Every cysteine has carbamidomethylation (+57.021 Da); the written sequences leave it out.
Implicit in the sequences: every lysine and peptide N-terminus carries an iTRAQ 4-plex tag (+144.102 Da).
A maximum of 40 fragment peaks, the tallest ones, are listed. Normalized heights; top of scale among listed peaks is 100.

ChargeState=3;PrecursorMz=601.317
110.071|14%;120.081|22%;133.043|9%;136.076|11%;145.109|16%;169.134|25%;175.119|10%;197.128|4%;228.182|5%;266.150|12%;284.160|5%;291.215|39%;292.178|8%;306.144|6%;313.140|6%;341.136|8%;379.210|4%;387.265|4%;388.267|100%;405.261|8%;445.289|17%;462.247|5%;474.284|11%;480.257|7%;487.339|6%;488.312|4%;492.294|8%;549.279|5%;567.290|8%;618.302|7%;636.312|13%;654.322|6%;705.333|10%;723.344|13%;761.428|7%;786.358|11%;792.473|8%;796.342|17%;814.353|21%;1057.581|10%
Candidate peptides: {"SFTSSCPVSAFVPK": 0.99}
Modified residues: only the fixed ones
Chemical formula: C76[13C]6H128N18[15N]2O23S
Theoretical neutral mass: 1800.9324 Da
Protein match: Oxaloacetate tautomerase FAHD1, mitochondrial (Fahd1, Q8R0F8)
Protein's organism: Mus musculus
Order taken from the database: S1-F2, P7-V8, S9-F11
Assigned peaks:
- y1, 291.215
- y2, 388.267
- y3, 487.339
- y6, 792.473
- b2, 379.210
- b3, 480.257
- b4, 567.290
- b5, 654.322
- b6, 814.353
- b3-H2O, 462.247
- b4-H2O, 549.279
- b5-H2O, 636.312
- b6-H2O, 796.342
- a6, 786.358
- internal PV-CO, 169.134
- internal PV, 197.128
- internal PVS-H2O, 266.150
- internal PVS, 284.160
- internal SAF, 306.144
- immonium F, 120.081
- immonium C(cam), 133.043
- tag ion, 145.109

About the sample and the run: Source species: Mus musculus. Recorded for this sample: material: sperm; itraq mix: Cmtm4 knockout and wild type. The proteins underwent trypsin digestion. The instrument in this experiment was Q Exactive.